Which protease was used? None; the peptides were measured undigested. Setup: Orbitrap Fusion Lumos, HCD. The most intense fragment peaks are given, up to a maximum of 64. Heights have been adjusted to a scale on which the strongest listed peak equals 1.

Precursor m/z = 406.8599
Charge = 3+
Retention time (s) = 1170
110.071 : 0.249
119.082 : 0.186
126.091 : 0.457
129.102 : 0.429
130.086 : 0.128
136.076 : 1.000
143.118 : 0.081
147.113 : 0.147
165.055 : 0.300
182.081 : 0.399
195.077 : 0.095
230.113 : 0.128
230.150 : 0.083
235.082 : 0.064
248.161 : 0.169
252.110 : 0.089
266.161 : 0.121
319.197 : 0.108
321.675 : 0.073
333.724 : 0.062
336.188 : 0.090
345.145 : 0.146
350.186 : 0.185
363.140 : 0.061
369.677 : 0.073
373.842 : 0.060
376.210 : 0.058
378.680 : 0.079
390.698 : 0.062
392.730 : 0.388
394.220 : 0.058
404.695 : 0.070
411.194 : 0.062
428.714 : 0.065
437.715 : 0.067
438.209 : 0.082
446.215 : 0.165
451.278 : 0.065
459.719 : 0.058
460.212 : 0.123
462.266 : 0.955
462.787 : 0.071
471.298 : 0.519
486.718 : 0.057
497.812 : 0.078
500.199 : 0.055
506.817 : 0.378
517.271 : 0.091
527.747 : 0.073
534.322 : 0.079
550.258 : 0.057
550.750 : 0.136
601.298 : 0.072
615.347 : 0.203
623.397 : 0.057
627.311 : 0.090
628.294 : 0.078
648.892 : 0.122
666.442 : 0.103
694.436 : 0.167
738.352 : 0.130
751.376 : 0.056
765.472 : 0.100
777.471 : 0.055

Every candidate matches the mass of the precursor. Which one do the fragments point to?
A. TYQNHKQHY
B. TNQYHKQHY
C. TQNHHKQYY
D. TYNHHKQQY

Choose C, TQNHHKQYY. Counting the matched b and y ions gives 1 for A, 2 for B, 8 for C and 1 for D.

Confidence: very strong
Fragment annotation: Imm-H 110.071 | Imm-Y 136.076 | y1 182.081 | b2 230.113 | y2 345.145 | y5++ 369.677 | int. HKQ 394.220 | b7-H2O++ 428.714 | b7++ 437.715 | y6++ 438.209 | y7-NH3++ 486.718 | y8-NH3++ 550.750 | y4 601.298 | y5 738.352